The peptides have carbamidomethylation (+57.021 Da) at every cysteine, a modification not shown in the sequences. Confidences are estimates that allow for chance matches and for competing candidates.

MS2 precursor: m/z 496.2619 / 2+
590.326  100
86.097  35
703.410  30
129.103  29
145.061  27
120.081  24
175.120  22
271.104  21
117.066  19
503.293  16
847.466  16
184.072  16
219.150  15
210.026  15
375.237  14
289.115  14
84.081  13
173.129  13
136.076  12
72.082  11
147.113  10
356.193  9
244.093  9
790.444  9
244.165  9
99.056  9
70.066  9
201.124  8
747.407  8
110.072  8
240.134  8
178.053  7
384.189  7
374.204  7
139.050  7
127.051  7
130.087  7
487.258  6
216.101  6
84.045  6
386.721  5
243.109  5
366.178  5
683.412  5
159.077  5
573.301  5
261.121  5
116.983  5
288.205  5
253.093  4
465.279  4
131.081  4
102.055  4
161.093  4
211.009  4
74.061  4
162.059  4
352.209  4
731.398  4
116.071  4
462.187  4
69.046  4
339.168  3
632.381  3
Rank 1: GSGSISQSLR
Confidence in the match: very high
Other candidates: none found
Modified residues: none; Elemental formula: C39H70N14O16; Intensity explained: 58%; Bonds covered: 8 of 9; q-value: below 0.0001; Source protein: Histone H2A (Esi_0014_0160, D8LEZ8); Species: Ectocarpus siliculosus; Precursor neutral mass: 990.509 Da; Order taken from the database: G1-S2
Peak labels: [(84.045, "immonium Q-NH3"), (86.097, "immonium L/I"), (117.066, "a2"), (127.051, "b2-H2O"), (145.061, "b2"), (173.129, "internal SI-CO"), (175.120, "y1"), (184.072, "b3-H2O"), (201.124, "internal SI"), (216.101, "internal SQ"), (261.121, "a4"), (271.104, "b4-H2O"), (288.205, "y2"), (289.115, "b4"), (352.209, "y6++"), (375.237, "y3"), (384.189, "b5-H2O"), (386.721, "y7-H2O++"), (487.258, "prec-H2O++"), (503.293, "y4"), (573.301, "y5-NH3"), (590.326, "y5"), (703.410, "y6"), (790.444, "y7"), (847.466, "y8")]

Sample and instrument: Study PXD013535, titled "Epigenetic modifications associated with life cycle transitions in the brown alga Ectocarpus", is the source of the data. Sample species: Ectocarpus siliculosus. Recorded for this sample: strain: Ec32; material: histones from isolated nuclei; extract: acid-extracted histones, SDS-PAGE gel band, protease digest. Protein cleavage by trypsin. The mass spectrometer used was Q Exactive HF-X, with HCD as the fragmentation method.